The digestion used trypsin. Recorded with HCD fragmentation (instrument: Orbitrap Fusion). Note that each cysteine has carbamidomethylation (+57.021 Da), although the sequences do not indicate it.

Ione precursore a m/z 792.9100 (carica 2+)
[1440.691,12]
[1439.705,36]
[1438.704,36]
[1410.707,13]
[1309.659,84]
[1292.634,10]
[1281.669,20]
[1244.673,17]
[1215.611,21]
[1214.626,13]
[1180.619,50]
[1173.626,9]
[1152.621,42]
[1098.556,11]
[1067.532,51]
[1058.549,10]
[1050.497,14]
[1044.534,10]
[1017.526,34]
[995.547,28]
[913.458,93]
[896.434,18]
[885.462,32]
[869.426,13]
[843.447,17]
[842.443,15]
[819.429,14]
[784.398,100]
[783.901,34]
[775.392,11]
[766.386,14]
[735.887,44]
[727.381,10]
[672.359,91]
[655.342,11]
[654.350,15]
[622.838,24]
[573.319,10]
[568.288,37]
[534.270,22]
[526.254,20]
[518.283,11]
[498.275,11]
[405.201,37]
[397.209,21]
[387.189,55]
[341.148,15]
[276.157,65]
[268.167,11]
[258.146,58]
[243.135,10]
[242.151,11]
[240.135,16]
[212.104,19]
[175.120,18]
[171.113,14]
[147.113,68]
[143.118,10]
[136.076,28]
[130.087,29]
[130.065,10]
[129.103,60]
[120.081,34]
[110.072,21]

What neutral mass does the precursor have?
1583.805 Da, calculated as (m/z − 1.00728) × 2.

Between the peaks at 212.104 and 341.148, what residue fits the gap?
The residue matching the gap of 129.044 is glutamate (E), residue mass 129.043.

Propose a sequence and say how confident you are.
NPEARPTFPGIEEK - 0.99

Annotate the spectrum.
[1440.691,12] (?)
[1439.705,36] (b13+ iso1)
[1438.704,36] (b13+)
[1410.707,13] (a13+)
[1309.659,84] (b12+)
[1292.634,10] (b12-NH3+)
[1281.669,20] (a12+)
[1244.673,17] (y11+)
[1215.611,21] (?)
[1214.626,13] (?)
[1180.619,50] (b11+)
[1173.626,9] (y10+)
[1152.621,42] (a11+)
[1098.556,11] (?)
[1067.532,51] (b10+)
[1058.549,10] (?)
[1050.497,14] (b10-NH3+)
[1044.534,10] (?)
[1017.526,34] (y9+)
[995.547,28] (?)
[913.458,93] (b8+)
[896.434,18] (b8-NH3+)
[885.462,32] (a8+)
[869.426,13] (?)
[843.447,17] (?)
[842.443,15] (?)
[819.429,14] (y7+)
[784.398,100] (precursor-NH3++)
[783.901,34] (precursor-H2O++)
[775.392,11] (?)
[766.386,14] (b7+)
[735.887,44] (y13++)
[727.381,10] (?)
[672.359,91] (y6+)
[655.342,11] (?)
[654.350,15] (y6-H2O+)
[622.838,24] (y11++)
[573.319,10] (?)
[568.288,37] (b5+)
[534.270,22] (b10++)
[526.254,20] (int(PGIEE))
[518.283,11] (y4+)
[498.275,11] (?)
[405.201,37] (y3+)
[397.209,21] (int(PGIE))
[387.189,55] (y3-H2O+)
[341.148,15] (b3+)
[276.157,65] (y2+)
[268.167,11] (int(PGI))
[258.146,58] (y2-H2O+)
[243.135,10] (int(IE))
[242.151,11] (?)
[240.135,16] (?)
[212.104,19] (b2+)
[175.120,18] (?)
[171.113,14] (int(GI))
[147.113,68] (y1+)
[143.118,10] (int(GI-CO))
[136.076,28] (?)
[130.087,29] (y1-NH3+)
[130.065,10] (?)
[129.103,60] (y1-H2O+)
[120.081,34] (Imm-F)
[110.072,21] (?)